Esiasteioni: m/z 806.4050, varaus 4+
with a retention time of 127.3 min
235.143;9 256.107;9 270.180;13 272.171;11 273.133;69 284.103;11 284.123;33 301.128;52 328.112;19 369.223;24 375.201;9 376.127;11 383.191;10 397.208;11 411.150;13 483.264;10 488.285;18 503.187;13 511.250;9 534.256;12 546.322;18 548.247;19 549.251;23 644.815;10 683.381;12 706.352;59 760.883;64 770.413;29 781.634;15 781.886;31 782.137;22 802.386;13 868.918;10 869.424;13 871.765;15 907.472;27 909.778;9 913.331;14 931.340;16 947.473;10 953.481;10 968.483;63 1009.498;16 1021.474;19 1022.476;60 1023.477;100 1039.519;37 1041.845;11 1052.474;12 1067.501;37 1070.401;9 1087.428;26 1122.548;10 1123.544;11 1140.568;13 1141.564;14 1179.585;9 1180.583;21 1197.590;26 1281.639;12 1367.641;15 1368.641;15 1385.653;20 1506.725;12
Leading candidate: VPADINPDRVYFVTDPAATLC[Carbamidomethyl]HSSLNPPR (99%)
PTMs: carbamidomethylation on C21
Molecular formula: C142H220N40O44S
Calculated mass: 3221.5928 Da
Precursor mass error: -0.6 ppm
Intensity explained: 34%
Backbone bonds with an ion: 16 of 28
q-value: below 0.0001
Organism: Sparus aurata
Order not fixed by the main ion series: A3-D4, P7-V13, T14-D15, P16-A18, S24-L25, P28-R29
Fragment matches:
272.171 → y2
284.123 → int PAD
369.223 → y3
383.191 → b4
397.208 → int PADI
483.264 → y4
511.250 → int YFVT
534.256 → y9 2+
683.381 → y6
760.883 → y14 2+
770.413 → y7
781.634 → y28 4+
781.886 → y28 4+ iso1
782.137 → y28 4+ iso2
868.918 → y16 2+
869.424 → y16 2+ iso1
871.765 → y23 3+
907.472 → y8
909.778 → y24 3+
947.473 → y25 3+
1009.498 → y27 3+
1041.845 → y28 3+
1067.501 → y9
1180.583 → y10
1281.639 → y11

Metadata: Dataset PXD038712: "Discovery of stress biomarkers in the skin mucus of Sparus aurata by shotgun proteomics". The sample was taken from Sparus aurata. Sample conditions: material: skin mucus; treatment: hypoxia. Digestion of the proteins employed trypsin. The spectra were recorded on Q Exactive.